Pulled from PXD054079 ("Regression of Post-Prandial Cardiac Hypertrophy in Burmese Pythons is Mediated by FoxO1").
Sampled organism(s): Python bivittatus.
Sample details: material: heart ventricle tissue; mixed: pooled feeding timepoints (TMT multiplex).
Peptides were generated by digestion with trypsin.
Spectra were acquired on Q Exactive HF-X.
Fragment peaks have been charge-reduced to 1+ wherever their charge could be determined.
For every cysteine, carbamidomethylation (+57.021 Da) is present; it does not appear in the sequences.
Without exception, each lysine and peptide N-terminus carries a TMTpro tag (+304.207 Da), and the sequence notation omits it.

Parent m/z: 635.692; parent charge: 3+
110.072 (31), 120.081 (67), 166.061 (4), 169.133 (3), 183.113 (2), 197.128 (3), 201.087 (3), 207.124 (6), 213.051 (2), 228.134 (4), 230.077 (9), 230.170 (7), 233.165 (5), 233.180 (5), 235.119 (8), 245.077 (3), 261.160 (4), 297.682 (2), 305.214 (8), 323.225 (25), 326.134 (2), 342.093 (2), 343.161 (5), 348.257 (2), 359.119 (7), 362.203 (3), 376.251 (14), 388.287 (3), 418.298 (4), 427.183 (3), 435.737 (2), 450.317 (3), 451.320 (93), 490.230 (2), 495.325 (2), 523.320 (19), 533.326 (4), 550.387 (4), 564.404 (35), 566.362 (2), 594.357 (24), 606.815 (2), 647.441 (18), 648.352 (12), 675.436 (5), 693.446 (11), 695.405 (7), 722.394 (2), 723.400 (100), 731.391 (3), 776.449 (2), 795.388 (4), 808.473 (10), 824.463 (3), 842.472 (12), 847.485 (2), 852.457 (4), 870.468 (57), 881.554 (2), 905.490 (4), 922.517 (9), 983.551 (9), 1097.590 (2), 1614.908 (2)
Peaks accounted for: y1 +K (451.320) | y2 +I (564.404) | y3 +E (693.446) | y4 +D (808.473) | y5 +N (922.517) | b1 +A (376.251) | b2 +F (523.320) | b3 +A (594.357) | b4 +E (723.400) | b5 +F (870.468) | b6 +L (983.551) | b7 +N (1097.590) | y3-H2O (675.436) | y5-NH3 (905.490) | b5-H2O (852.457) | a1 (348.257) | a2 (495.325) | a3 (566.362) | a4 (695.405) | a5 (842.472) | internal AE (201.087) | internal LN (228.134) | internal ND (230.077) | internal FL-CO (233.165) | internal DE (245.077) | internal FL (261.160) | internal LND (343.161) | internal NDE (359.119) | internal FLND (490.230) | immonium F (120.081) | tag ion (305.214)
Ranked matches:
* AFAEFLNDEIK, very high
Elemental formula: C76[13C]14H139N15[15N]4O25; Calculated mass: 1904.0541 Da; Explained intensity: 75%; Bond coverage: 10 of 10; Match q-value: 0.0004; Source protein: Complement component 1 Q subcomponent-binding protein, mitochondrial (C1QBP, A0A9F2QAB6); Protein positions: 14-24; Protein's organism: Python bivittatus